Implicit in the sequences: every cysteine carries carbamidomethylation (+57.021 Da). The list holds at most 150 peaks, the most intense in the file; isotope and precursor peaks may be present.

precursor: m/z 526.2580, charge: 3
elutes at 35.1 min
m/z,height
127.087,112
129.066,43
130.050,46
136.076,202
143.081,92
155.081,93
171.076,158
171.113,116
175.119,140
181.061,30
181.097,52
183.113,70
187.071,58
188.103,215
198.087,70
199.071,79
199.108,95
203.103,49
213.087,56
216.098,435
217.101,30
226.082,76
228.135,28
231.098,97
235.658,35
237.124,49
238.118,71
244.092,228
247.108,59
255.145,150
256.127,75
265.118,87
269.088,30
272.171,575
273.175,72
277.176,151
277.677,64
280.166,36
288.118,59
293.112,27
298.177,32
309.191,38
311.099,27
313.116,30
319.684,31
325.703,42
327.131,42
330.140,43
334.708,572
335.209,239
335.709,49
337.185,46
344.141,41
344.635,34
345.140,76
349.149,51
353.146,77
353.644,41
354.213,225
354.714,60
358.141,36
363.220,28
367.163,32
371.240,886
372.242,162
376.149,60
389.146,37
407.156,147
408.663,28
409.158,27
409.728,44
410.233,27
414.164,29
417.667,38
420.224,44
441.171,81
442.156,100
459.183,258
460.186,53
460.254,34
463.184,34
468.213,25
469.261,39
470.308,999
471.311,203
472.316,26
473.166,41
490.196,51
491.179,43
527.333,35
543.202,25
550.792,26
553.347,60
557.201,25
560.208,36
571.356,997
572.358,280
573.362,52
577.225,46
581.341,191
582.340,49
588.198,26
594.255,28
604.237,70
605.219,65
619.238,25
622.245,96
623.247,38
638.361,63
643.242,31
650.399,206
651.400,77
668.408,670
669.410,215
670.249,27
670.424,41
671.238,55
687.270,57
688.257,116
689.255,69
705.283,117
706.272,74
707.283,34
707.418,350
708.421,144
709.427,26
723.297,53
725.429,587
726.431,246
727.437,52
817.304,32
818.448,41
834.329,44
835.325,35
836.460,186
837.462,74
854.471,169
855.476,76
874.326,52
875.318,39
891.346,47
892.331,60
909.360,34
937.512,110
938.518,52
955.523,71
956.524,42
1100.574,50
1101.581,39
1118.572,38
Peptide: NTNEYTEGPTVVPR (confident)
Mods: none
Chemical formula: C67H105N19O25
Calculated mass: 1575.7529 Da
Precursor error: -0.5 ppm
Bonds covered: 12 of 13
Precursor neutral mass: 1575.752 Da
Order not fixed by the main ion series: N1-T2
Peak identities:
127.087,internal GP-CO
136.076,immonium Y
155.081,internal GP
171.113,internal PT-CO
175.119,y1
181.097,internal PT-H2O
187.071,internal EG
188.103,a2
198.087,b2-H2O
199.071,b2-NH3
199.108,internal PT
203.103,internal TE-CO
213.087,internal TE-H2O
216.098,b2
217.101,b2 isotope
226.082,internal NE-H2O
231.098,internal TE
235.658,y4^2+
237.124,internal YT-CO
238.118,internal GPT-H2O
244.092,internal NE
247.108,internal YT-H2O
255.145,y2-NH3
256.127,internal GPT
265.118,internal YT
272.171,y2
273.175,y2 isotope
277.176,y5-H2O^2+
277.677,y5-H2O^2+ isotope
280.166,internal PTV-H2O
288.118,internal TEG
293.112,internal EY
298.177,internal PTV
313.116,b3-NH3
325.703,y6-H2O^2+
327.131,internal TNE-H2O
330.140,b3
334.708,y6^2+
335.209,y6^2+ isotope
335.709,y6^2+ 2nd isotope
345.140,internal TNE
354.213,y3-NH3
363.220,y7^2+
371.240,y3
372.242,y3 isotope
389.146,internal NEY-H2O
407.156,internal NEY
441.171,b4-H2O
442.156,b4-NH3
459.183,b4
460.186,b4 isotope
469.261,y9-H2O^2+
470.308,y4
471.311,y4 isotope
472.316,y4 2nd isotope
550.792,y10-H2O^2+
553.347,y5-H2O
571.356,y5
572.358,y5 isotope
573.362,y5 2nd isotope
594.255,a5
604.237,b5-H2O
605.219,b5-NH3
622.245,b5
623.247,b5 isotope
650.399,y6-H2O
651.400,y6-H2O isotope
668.408,y6
669.410,y6 isotope
705.283,b6-H2O
706.272,b6-NH3
707.418,y7-H2O
708.421,y7-H2O isotope
709.427,y7-H2O 2nd isotope
723.297,b6
725.429,y7
726.431,y7 isotope
727.437,y7 2nd isotope
834.329,b7-H2O
836.460,y8-H2O
837.462,y8-H2O isotope
854.471,y8
855.476,y8 isotope
891.346,b8-H2O
892.331,b8-NH3
909.360,b8
937.512,y9-H2O
938.518,y9-H2O isotope
955.523,y9
956.524,y9 isotope
1100.574,y10-H2O
1101.581,y10-H2O isotope

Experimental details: The specimen is from Homo sapiens. The protease used was trypsin. Precursor fragmentation: HCD.